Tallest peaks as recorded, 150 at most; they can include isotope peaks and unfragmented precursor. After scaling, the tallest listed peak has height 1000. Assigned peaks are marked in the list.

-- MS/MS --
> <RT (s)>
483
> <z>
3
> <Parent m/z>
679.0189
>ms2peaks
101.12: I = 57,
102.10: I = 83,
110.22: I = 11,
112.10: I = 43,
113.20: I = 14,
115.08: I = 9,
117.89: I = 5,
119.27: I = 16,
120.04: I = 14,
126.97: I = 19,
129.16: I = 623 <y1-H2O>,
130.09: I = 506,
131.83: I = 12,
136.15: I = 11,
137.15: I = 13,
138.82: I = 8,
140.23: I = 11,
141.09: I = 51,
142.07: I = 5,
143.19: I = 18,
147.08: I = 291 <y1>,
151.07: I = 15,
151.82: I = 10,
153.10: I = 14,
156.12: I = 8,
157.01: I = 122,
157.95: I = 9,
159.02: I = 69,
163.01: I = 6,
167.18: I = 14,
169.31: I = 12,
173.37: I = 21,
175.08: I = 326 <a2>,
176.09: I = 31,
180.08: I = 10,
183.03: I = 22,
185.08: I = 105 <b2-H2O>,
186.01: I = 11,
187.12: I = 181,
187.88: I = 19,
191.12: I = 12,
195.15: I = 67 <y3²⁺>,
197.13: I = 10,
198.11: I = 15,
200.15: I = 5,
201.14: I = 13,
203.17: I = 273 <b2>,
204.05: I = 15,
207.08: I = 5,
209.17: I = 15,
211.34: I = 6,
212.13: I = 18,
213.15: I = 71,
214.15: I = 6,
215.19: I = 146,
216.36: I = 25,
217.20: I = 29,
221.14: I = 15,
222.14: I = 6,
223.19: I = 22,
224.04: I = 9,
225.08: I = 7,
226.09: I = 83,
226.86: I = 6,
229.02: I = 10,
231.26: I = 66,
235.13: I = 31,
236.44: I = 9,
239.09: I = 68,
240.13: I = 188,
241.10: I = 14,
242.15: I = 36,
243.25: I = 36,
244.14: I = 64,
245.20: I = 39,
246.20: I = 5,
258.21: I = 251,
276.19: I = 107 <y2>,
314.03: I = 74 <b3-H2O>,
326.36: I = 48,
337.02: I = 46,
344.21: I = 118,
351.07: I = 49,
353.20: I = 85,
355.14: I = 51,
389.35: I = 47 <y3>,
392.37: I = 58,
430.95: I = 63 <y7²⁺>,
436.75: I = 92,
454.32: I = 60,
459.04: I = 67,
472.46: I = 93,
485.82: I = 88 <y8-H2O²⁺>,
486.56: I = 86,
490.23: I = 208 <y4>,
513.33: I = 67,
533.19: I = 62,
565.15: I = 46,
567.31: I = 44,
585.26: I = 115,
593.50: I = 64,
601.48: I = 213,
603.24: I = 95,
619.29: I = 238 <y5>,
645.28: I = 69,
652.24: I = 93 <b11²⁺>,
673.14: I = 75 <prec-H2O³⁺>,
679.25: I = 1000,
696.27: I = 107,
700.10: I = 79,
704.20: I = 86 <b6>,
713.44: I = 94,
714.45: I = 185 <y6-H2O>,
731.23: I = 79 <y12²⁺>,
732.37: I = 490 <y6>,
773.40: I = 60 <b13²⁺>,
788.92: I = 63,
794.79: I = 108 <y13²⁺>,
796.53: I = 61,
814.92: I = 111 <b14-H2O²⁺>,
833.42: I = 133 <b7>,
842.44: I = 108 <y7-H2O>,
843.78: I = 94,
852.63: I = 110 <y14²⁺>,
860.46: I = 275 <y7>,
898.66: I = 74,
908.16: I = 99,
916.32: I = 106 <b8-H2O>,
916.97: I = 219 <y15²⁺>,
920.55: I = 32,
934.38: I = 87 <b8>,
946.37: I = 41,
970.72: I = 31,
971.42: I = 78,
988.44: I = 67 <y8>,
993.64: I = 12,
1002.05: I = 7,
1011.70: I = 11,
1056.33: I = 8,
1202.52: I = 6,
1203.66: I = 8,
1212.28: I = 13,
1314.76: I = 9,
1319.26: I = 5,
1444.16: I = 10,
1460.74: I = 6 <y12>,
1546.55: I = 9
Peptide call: TTEDKEETIQKLETLEK
Estimated probability: 0.99
Formula: C86H147N21O35; Calculated mass: 2034.0368 Da; Backbone bonds with an ion: 15 of 16

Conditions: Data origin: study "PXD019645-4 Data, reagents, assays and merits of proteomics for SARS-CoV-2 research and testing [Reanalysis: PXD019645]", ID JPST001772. The digest was prepared with trypsin. Instrument | Orbitrap Fusion Lumos. Fragment tolerance: 0.5 m/z.